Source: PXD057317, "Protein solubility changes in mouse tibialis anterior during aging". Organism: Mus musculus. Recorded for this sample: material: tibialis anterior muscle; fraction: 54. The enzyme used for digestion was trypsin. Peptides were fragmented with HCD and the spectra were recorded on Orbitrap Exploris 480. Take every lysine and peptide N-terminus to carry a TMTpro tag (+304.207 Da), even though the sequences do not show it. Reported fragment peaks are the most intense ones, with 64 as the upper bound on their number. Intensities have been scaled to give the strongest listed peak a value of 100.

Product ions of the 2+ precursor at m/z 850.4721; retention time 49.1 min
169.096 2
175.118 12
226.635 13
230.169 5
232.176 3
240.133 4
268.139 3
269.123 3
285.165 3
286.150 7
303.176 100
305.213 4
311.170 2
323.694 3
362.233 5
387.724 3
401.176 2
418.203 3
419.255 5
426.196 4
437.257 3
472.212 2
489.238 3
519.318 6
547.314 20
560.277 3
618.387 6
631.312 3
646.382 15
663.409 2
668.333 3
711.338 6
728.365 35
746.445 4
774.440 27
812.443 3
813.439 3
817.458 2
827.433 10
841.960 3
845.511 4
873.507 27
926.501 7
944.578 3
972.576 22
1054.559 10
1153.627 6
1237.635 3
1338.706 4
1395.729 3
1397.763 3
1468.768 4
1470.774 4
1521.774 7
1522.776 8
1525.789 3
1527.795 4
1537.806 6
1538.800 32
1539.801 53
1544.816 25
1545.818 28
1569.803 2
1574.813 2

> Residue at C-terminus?
Residue: arginine (R).

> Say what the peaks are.
175.118 [y1] | 303.176 [y2] | 418.203 [y3] | 489.238 [y4] | 560.277 [y5] | 631.312 [y6] | 728.365 [y7] | 827.433 [y8] | 926.501 [y9] | 1054.559 [y10] | 1153.627 [y11] | 1338.706 [y13] | 362.233 [b1] | 419.255 [b2] | 547.314 [b3] | 646.382 [b4] | 774.440 [b5] | 873.507 [b6] | 972.576 [b7] | 1397.763 [b12] | 285.165 [y2-H2O] | 286.150 [y2-NH3] | 401.176 [y3-NH3] | 472.212 [y4-NH3] | 711.338 [y7-NH3] | 519.318 [a3] | 618.387 [a4] | 746.445 [a5] | 845.511 [a6] | 944.578 [a7] | 841.960 [precursor-NH3^2] | 169.096 [int PA] | 240.133 [int PAA] | 311.170 [int PAAA] | 426.196 [int PAAAD] | 305.213 [tag ion]

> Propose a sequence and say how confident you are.
GGQVQVVPAAADQR (99%)